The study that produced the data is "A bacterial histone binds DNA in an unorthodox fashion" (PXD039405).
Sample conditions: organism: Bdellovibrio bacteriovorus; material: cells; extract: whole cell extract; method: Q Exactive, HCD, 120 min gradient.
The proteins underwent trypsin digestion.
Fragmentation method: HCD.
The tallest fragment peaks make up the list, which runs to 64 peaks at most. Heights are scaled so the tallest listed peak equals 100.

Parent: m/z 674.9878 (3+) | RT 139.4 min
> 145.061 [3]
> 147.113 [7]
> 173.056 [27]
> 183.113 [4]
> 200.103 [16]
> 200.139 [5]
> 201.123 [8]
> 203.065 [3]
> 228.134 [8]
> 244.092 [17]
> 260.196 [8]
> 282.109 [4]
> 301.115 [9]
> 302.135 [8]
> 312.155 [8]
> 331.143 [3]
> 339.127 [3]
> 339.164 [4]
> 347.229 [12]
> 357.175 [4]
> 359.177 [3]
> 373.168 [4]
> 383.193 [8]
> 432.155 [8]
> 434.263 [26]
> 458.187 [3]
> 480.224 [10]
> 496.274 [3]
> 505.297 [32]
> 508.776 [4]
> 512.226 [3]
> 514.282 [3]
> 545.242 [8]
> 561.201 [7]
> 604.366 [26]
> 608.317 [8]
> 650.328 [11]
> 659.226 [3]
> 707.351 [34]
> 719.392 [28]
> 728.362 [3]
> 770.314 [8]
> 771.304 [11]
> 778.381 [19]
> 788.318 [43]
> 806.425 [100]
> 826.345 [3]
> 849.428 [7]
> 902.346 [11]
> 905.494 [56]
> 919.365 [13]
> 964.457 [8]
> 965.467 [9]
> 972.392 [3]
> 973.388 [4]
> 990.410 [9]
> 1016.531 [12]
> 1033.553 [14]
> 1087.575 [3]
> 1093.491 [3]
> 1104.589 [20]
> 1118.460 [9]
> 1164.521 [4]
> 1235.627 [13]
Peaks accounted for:
- a2, 145.061
- y1, 147.113
- b2, 173.056
- internal-SL-18, 183.113
- internal-AQ, 200.103
- internal-NL-28, 200.139
- internal-SL, 201.123
- internal-SD, 203.065
- internal-NL, 228.134
- b3, 244.092
- y2, 260.196
- b4, 301.115
- internal-VSD, 302.135
- internal-MAQ, 331.143
- internal-ENL-18, 339.164
- y3, 347.229
- internal-ENL, 357.175
- internal-NLM, 359.177
- b5, 432.155
- y4, 434.263
- y5, 505.297
- b6, 561.201
- y6, 604.366
- y7, 719.392
- b8-18, 770.314
- b8-17, 771.304
- b8, 788.318
- y8, 806.425
- b9-17, 902.346
- y9, 905.494
- b9, 919.365
- b10-18, 972.392
- b10, 990.410
- y10-17, 1016.531
- y10, 1033.553
- y11, 1104.589
- b11, 1118.460
- y12, 1235.627
Rank 1: DGAGMENLMAQVSDVASSLK
Confidence in the match: 99%
Mods: none; Formula: C82H139N23O32S2; Precursor error: +0.9 ppm; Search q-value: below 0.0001; Measured neutral mass: 2021.942 Da; Stretches of unproven order: D1-G2, N7-L8
Probable co-eluting peptide: EVTALLAYAEDAAGGLMSSR [z=3] - y4 480.224, y6 650.328, y7 707.351, y9 849.428, y10 964.457, y11 1093.491